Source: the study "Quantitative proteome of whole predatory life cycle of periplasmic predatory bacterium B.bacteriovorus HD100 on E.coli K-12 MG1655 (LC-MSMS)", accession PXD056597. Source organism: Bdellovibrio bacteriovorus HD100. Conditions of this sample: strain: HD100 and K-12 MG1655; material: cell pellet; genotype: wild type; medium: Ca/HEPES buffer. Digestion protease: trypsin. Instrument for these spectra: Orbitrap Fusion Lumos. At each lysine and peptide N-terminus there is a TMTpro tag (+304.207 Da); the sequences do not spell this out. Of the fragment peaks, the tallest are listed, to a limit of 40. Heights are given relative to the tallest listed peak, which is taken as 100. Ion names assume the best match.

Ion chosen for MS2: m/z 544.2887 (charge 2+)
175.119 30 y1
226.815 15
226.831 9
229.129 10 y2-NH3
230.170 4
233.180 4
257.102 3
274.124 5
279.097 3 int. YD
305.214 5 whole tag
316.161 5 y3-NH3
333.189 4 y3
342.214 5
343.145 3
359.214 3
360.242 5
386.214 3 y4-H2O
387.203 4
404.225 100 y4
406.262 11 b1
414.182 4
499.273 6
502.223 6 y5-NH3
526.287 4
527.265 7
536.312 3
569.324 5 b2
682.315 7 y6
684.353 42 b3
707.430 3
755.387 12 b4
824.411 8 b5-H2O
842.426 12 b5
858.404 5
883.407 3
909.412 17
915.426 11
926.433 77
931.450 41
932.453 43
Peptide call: TYDASAR (99%)
Calculated mass: 1086.5630 Da
Error: -0.2 ppm
Explained intensity: 48%
Bond coverage: 6 of 6
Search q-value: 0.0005
Species: Bdellovibrio bacteriovorus
Precursor neutral mass: 1086.563 Da